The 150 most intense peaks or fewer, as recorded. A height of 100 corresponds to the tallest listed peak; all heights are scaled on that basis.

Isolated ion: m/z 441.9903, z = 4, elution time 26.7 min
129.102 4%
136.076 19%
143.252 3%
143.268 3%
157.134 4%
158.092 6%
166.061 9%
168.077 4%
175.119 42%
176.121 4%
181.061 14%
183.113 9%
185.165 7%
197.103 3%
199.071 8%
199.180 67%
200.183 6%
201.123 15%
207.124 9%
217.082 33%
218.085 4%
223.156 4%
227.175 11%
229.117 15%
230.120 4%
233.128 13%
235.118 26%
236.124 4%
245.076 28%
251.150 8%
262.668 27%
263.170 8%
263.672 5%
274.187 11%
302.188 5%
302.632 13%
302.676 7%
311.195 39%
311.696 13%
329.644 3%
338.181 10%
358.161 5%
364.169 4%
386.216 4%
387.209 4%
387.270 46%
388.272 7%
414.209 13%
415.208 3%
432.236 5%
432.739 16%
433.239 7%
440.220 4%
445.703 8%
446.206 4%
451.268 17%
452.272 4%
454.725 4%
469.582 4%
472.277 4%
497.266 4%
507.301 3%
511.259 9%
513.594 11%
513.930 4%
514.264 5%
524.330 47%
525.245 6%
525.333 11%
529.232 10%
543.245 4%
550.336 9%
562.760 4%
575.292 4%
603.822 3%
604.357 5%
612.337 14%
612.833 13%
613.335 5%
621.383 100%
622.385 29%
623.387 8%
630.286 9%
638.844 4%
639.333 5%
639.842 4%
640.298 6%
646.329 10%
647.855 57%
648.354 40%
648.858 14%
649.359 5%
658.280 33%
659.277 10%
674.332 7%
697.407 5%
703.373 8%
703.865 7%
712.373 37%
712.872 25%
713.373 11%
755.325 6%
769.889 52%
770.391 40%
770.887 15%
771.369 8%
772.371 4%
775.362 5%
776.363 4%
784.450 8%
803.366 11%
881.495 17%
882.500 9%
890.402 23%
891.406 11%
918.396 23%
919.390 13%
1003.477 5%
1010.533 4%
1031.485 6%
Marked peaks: 621.383 y5, 199.180 a2, 647.855 y11²⁺, 769.889 y13²⁺, 524.330 y4, 387.270 y3, 175.119 y1, 648.354 y11²⁺ 13C, 770.391 y13²⁺ 13C, 311.195 y5²⁺, 712.373 y12²⁺, 217.082 internal DE-CO, 622.385 y5 13C, 245.076 internal DE, 262.668 y4²⁺, 235.118 internal PH, 712.872 y12²⁺ 13C, 136.076 imm Y, 881.495 y7, 432.739 y7-NH3²⁺, 770.887 y13²⁺ 13C2, 201.123 internal LD-CO, 229.117 internal LD, 648.858 y11²⁺ 13C2, 612.337 y10²⁺, 311.696 y5²⁺ 13C, 612.833 y10²⁺ 13C, 414.209 internal EAGR, 525.333 y4 13C, 227.175 b2, 513.594 y13³⁺, 274.187 y2, 713.373 y12²⁺ 13C2, 207.124 internal PH-CO, 882.500 y7 13C, 703.373 y12-H2O²⁺, 263.170 y4²⁺ 13C, 784.450 y6, 251.150 internal HL, 623.387 y5 13C2, 703.865 y12-NH3²⁺, 388.272 y3 13C, 433.239 y7-NH3²⁺ 13C, 158.092 y1-NH3, 200.183 a2 13C, 358.161 internal LDE, 649.359 y11²⁺ 13C3, 639.333 y11-NH3²⁺, 613.335 y10²⁺ 13C2, 514.264 y13³⁺ 13C2, 263.672 y4²⁺ 13C2, 604.357 y5-NH3, 432.236 y11³⁺, 1010.533 y8, 513.930 y13³⁺ 13C, 497.266 y8-NH3²⁺, 230.120 internal LD 13C, 638.844 y11-H2O²⁺, 236.124 internal PH 13C, 176.121 y1 13C, 223.156 internal HL-CO, 218.085 internal DE-CO 13C, 603.822 y10-NH3²⁺, 507.301 y4-NH3
Leading candidate: LLDEAGREPYPHLVR
Estimated probability: 99%
Mods: none
Formula: C79H125N23O23
Backbone bonds with an ion: 12 of 14
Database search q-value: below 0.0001
Protein: Eukaryotic translation elongation factor 1 (EmuJ_000113800, A0A087VYS3)
Observed mass: 1763.932 Da

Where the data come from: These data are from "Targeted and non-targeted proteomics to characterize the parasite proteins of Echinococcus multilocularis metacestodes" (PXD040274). Derived from Echinococcus multilocularis. Sample conditions: material: metacestode vesicle tissue; method: nanoLC C18, Q Exactive, data-dependent label-free. The digestion used trypsin. Fragmentation was done with HCD.